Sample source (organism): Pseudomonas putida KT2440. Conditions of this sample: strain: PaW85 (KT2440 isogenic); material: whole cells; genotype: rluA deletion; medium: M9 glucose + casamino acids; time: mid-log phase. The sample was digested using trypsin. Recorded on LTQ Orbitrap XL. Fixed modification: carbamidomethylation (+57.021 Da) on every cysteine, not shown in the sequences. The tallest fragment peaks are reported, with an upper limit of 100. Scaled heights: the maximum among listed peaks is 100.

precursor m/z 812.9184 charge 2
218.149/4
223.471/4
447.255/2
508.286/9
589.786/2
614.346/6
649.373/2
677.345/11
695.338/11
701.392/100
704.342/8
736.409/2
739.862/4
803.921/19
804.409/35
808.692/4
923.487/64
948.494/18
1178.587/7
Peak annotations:
  218.149 y2
  447.255 y4
  589.786 b10++
  649.373 b5
  677.345 y6
  695.338 b12-H2O++
  704.342 b12++
  736.409 b6
  739.862 b13++
  803.921 precursor-H2O++
  804.409 precursor-NH3++
  948.494 b8
  1178.587 b10
ID: LIREHSPDTETQAK
Match confidence: 0.90
PTMs: none
Monoisotopic mass: 1623.8216 Da
Explained intensity: 40%
Cleavages seen: 6 of 13
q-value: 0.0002
Species: Pseudomonas putida
Neutral mass: 1623.822 Da